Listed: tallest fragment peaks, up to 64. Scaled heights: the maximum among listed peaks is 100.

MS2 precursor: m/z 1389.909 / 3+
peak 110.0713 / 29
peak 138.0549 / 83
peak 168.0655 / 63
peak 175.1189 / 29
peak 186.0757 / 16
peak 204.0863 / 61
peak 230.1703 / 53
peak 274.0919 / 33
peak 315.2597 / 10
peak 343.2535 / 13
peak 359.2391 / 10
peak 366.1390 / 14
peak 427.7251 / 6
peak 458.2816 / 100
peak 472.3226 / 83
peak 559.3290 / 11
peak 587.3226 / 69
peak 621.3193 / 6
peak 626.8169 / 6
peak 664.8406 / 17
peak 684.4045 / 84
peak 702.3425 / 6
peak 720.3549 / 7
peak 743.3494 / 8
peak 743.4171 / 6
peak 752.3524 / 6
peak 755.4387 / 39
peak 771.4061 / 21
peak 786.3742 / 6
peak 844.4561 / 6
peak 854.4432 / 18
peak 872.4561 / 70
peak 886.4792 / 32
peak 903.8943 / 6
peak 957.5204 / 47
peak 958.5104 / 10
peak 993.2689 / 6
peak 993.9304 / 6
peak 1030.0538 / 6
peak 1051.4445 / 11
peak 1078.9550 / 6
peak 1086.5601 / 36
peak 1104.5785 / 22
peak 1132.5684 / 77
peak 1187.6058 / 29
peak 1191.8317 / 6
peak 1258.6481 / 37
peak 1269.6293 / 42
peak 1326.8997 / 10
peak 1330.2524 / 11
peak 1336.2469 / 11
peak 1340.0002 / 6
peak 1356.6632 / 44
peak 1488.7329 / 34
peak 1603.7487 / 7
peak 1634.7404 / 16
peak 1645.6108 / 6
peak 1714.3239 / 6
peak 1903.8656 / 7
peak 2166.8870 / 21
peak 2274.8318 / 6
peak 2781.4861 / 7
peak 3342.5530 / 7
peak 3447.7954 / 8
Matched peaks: y1 +R (175.12); y3 +LA (359.24); y4 +I (472.32); y6 +PD (684.40); y7 +A (755.44); y8 +M (886.48); y9 +A (957.52); y10 +E (1086.56); y11 +T (1187.61); y12 +A (1258.65); y14 +TE (1488.73); y15 +D (1603.75); b1 +(tmt)-I (343.25); b2 +D (458.28); b3 +E (587.32); b5 +PS (771.41); b6 +T (872.46); b8 +PY (1132.57); b9 +H (1269.63); b10 +S (1356.66); b11^2 +M(ox) (752.35); b12 +M (1634.74); b14^2 +GD (903.89); b21^2 (1340.00); y12-NH3^2 (621.32); y18-H3PO4 (1903.87); b6-H2O (854.44); b11-H2O^2 (743.35); a1 (315.26); a3 (559.33); a5 (743.42); a6 (844.46); a8 (1104.58); immonium H (110.07); cleaved tag (230.17)
Best candidate: (tmt)-IDEPSTPYHSM(ox)MGDDEDAC(cam)S(ph)DTEATEAMAPDILAR via the M+1 peak (leaning, 80%); alternatively (tmt)-IDEPSTPYHSMM(ox)GDDEDAC(cam)S(ph)DTEATEAMAPDILAR via the M+1 peak (doubtful, 20%)
Source protein: Protein phosphatase inhibitor 2 (PPP1R2, P41236); Protein's organism: Homo sapiens

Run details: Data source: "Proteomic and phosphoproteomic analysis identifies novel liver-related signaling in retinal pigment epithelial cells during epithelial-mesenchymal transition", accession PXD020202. Species sampled: Homo sapiens. Protease: trypsin. Mass spectrometer: Q Exactive. Fragment m/z values are singly charged equivalents where a charge could be assigned, and as recorded otherwise.